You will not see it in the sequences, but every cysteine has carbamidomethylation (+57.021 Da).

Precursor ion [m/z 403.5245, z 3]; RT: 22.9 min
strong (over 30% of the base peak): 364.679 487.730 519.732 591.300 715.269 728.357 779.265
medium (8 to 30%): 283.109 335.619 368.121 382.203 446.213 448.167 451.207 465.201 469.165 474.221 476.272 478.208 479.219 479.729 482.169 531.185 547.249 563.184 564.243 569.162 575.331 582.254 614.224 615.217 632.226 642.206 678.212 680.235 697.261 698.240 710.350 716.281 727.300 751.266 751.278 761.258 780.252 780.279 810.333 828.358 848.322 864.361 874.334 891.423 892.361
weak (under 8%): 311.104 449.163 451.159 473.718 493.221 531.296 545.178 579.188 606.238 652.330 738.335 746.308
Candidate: GIM(ox)YHDDTIK - probable, 90%; GIM(ox)YHDESIK - unlikely, 10%
Different peptides fit this precursor.
Mods: oxidation on M3; Monoisotopic mass: 1207.5543 Da; Mass error: -2.2 ppm; Matched intensity: 39%; Bonds covered: 6 of 9; Protein's organism: Candidatus Lokiarchaeum; Precursor neutral mass: 1207.552 Da; Order not shown by the fragments: G1-I2, T8-K10
Interpreted peaks, assuming the first:
- y_6, 728.357
- y_5, 591.300
- y_8^2+, 519.732
- y_8-CH4SO^2+, 487.730
- y_6^2+, 364.679
- y_7, 891.423
- internal-YHDD, 531.185
- y_4, 476.272
- y_7^2+, 446.213
- internal-M(ox)YH, 448.167
- internal-HDDT, 469.165
- internal-HDD, 368.121
- y_6-H2O, 710.350
- b_7, 848.322

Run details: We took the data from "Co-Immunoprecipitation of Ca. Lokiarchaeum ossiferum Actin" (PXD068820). Organism: Candidatus Lokiarchaeum ossiferum. The sample: material: formaldehyde-crosslinked cell lysate; treatment: anti-Lokiactin antibody pull-down; extract: immunoprecipitation, on-bead digest. Proteolysis: trypsin. Note that the instrument was timsTOF HT.